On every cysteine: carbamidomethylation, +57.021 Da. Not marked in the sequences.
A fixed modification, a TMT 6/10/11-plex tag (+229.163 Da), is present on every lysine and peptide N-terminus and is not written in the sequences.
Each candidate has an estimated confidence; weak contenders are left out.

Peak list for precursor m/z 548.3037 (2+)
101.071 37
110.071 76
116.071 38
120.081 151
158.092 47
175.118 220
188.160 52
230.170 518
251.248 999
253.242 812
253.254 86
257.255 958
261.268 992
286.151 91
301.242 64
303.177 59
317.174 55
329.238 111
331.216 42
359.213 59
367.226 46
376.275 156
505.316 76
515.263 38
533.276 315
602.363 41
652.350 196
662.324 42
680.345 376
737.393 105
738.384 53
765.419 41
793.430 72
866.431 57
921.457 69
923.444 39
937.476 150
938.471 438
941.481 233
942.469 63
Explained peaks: 175.118: y(1) +R; 303.177: y(2) +Q; 737.393: y(6); 359.213: b(1) +E; 533.276: b(3) +SS; 680.345: b(4) +F; 793.430: b(5) +I; 158.092: y(1)-NH3; 286.151: y(2)-NH3; 317.174: y(5)-NH3^2+; 515.263: b(3)-H2O; 331.216: a(1); 652.350: a(4); 101.071: immonium Q; 120.081: immonium F; 230.170: intact tag
Candidate: ESSFIQR
Chance of being right: 95%
Mods: only the fixed ones; Formula: C45[13C]4H79N12[15N]O15; Theoretical neutral mass: 1094.5923 Da; Precursor error: +0.5 ppm; Explained intensity: 29%; Protein: General vesicular transport factor p115 (MGAL_10B080518, A0A8B6BYG9); Residues: 252-258; Precursor neutral mass: 1094.593 Da

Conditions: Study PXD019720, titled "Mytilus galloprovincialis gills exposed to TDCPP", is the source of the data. Sample source (organism): Mytilus galloprovincialis. Sample conditions: run type: fraction series; material: gills; mixed conditions: control, solvent control (acetone) and TDCPP 10 µg/L at 7 and 28 days; extract: high pH reversed-phase peptide fraction; fraction: fraction 3. For digestion, trypsin was used. MS/MS acquired on LTQ Orbitrap Elite.